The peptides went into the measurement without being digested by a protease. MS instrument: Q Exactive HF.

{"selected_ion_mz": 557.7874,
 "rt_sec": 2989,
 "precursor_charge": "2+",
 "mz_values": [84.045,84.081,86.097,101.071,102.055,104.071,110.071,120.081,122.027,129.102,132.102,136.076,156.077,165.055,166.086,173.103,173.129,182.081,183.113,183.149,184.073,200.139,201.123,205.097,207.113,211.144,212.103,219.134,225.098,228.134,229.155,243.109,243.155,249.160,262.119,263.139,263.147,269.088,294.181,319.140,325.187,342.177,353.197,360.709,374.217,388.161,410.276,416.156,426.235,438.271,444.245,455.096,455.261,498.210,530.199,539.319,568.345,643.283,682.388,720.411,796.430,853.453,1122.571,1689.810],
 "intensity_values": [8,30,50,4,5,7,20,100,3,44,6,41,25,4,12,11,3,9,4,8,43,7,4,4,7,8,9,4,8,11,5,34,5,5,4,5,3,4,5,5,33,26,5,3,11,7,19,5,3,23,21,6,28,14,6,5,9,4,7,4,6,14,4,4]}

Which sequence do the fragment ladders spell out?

In neutral form, the 2+ precursor at m/z 557.7874 has a mass of 1113.560 Da.

y ions, from the C-terminus, starting at water plus a proton (19.018):
y1 156.077: +137.059 = H
y2 243.109: +87.032 = S
y3 342.177: +99.068 = V
y4 455.261: +113.084 = L/I
y5 568.345: +113.084 = L/I
y6 682.388: +114.043 = N
y7 796.430: +114.042 = N
y8 853.453: +57.023 = G
How far from the last y ion to MH+? 261.11 = maybe F + N; order not shown

b ions read from the N-terminal end; the starting point is a proton (1.007):
b? 262.119: +261.112 = maybe F + N; order not shown
b? 319.140: +57.021 = G

Reading, N- to C-terminus: [261.112 Da]GNNLLVSH (unresolved stretches are given as masses). Any L could be I.

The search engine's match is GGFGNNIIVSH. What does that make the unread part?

Gap 261.112 -> GGF (261.111)
Whole peptide: calculated 1113.557 Da, measured 1113.560.

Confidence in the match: 99%
Fragment ions:
156.077  y1 +H
243.109  y2 +S
342.177  y3 +V
455.261  y4 +I
568.345  y5 +I
682.388  y6 +N
796.430  y7 +N
853.453  y8 +G
262.119  b3 +GGF
319.140  b4 +G
225.098  y2-H2O
416.156  b5-NH3
530.199  b6-NH3
643.283  b7-NH3
200.139  NI-CO internal
205.097  GF internal
228.134  NI internal
86.097  immonium L/I
110.071  immonium H
120.081  immonium F